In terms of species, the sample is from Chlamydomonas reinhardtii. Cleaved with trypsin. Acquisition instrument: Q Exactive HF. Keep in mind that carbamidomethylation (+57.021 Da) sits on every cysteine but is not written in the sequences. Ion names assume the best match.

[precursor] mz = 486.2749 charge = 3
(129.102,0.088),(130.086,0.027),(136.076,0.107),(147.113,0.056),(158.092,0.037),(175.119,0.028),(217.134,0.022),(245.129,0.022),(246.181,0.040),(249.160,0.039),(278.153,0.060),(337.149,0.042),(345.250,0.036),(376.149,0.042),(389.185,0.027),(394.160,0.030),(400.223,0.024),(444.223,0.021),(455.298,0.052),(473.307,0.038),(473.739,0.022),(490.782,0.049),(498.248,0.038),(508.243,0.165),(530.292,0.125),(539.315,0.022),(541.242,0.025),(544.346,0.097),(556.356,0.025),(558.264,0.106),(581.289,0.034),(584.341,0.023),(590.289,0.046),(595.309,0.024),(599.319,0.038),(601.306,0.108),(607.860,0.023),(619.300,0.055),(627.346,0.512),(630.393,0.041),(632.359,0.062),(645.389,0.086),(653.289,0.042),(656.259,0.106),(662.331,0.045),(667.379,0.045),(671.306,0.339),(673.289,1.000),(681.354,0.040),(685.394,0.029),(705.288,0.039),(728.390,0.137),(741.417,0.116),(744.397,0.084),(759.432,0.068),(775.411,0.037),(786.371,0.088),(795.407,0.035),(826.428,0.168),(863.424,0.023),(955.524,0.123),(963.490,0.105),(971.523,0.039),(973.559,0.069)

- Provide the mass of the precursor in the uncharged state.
  The m/z less the proton mass (1.00728), all multiplied by 3, is 1455.803 Da.

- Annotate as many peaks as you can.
  - y1-H2O, 129.102
- y1-NH3, 130.086
- y1, 147.113
- a2, 158.092
- y2, 246.181
- y3, 345.250
- y4-H2O, 455.298
- y4, 473.307
- y5, 544.346
- b6, 599.319
- y11++, 607.860
- y6, 645.389
- b7-NH3, 681.354
- y7-H2O, 741.417
- y7, 759.432
- b8-NH3, 795.407
- y9-H2O, 955.524

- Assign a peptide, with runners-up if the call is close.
  NAGKLDVNTAQVVK
Reliability: 0.99
Next best: none close
Likely co-fragmented peptide: TREGNDLYTEMK [z=3] - y2 278.153, b4 444.223, y4 508.243, b5 558.264, y5 671.306, b6 673.289, b7 786.371